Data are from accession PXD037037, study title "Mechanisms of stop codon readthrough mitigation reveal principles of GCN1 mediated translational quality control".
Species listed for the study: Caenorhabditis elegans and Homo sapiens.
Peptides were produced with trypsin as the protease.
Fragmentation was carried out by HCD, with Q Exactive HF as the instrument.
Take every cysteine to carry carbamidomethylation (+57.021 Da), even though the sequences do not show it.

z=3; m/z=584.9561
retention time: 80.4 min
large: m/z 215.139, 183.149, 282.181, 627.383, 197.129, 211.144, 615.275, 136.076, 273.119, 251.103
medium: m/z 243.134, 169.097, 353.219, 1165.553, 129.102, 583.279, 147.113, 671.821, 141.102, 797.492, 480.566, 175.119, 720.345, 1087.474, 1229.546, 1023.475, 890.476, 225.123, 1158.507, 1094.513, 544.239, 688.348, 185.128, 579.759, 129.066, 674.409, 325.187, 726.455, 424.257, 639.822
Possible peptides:
* EIAPLAATEEM[+15.9949]YRDK (99%)
PTMs: oxidation on M11
Chemical formula: C75H121N19O27S
Cleavages seen: 7 of 14
Species: Caenorhabditis elegans
Measured neutral mass: 1751.846 Da
Explained peaks: y(1)-H2O (129.102) | imm Y (136.076) | y(1) (147.113) | a(2) (215.139) | b(2)-H2O (225.123) | b(2) (243.134) | int IAP (282.181) | int APLA (353.219) | y(12)^3+ (480.566) | y(8)^2+ (544.239) | y(9)^2+ (579.759) | y(10)-CH4SO^2+ (583.279) | y(10)^2+ (615.275) | y(11)-CH4SO^2+ (639.822) | y(11)^2+ (671.821) | y(12)-CH4SO^2+ (688.348) | y(12)^2+ (720.345) | y(8)-CH4SO (1023.475) | y(8) (1087.474) | y(9)-CH4SO (1094.513) | y(9) (1158.507) | y(10)-CH4SO (1165.553) | y(10) (1229.546)